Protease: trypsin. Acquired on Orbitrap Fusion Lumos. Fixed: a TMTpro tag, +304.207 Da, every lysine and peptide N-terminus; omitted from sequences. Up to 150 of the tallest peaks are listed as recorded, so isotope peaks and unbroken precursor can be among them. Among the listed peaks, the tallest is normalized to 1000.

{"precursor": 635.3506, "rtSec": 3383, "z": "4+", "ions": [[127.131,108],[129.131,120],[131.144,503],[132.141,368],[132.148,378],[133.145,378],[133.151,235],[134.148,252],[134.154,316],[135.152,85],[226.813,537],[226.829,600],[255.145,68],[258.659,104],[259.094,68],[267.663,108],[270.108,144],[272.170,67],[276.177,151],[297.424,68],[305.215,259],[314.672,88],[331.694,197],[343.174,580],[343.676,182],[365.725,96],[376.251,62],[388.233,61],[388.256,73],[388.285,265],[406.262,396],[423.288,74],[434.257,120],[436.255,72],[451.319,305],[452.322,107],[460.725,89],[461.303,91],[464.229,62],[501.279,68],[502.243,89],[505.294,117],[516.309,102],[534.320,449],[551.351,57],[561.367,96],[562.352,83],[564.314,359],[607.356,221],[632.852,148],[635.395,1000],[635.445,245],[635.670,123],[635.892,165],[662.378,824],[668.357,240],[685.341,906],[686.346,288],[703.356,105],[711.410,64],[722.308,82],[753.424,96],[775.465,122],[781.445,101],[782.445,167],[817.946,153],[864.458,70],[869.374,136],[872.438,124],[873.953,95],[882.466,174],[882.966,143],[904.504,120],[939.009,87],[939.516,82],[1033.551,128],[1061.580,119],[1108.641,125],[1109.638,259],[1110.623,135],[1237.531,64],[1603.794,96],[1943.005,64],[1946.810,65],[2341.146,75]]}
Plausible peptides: {"TQQIEELQKEW[+15.9949]TQPR": "90%"}
Chemical formula: C99[13C]14H182N26[15N]4O35
Calculated monoisotopic mass: 2537.3735 Da
Matched intensity: 52%
Cleavages seen: 10 of 14
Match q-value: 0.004
Stretches of unproven order: L7-Q8, K9-E10, T12-Q13, P14-R15
Assignments: 685.341 [y5-H2O+], 662.378 [b3+], 343.174 [y5-H2O++], 131.144 [reporter], 534.320 [b2+], 406.262 [b1+], 133.145 [reporter], 132.148 [reporter], 132.141 [reporter], 134.154 [reporter], 686.346 [y5-H2O+ 13C], 305.215 [tag ion], 134.148 [reporter], 133.151 [reporter], 343.676 [y5-H2O++ 13C], 882.466 [y11++], 817.946 [y10++], 632.852 [y7++], 882.966 [y11++ 13C], 1033.551 [b6+], 775.465 [b4+], 129.131 [reporter], 904.504 [b5+], 127.131 [reporter], 703.356 [y5+], 516.309 [b2-H2O+], 561.367 [int(QK)], 753.424 [y9++], 873.953 [y11-NH3++], 939.009 [y12++], 135.152 [reporter], 562.352 [int(KE)], 939.516 [y12++ 13C], 501.279 [y4+], 259.094 [int(EE)], 255.145 [y2-NH3+], 272.170 [y2+]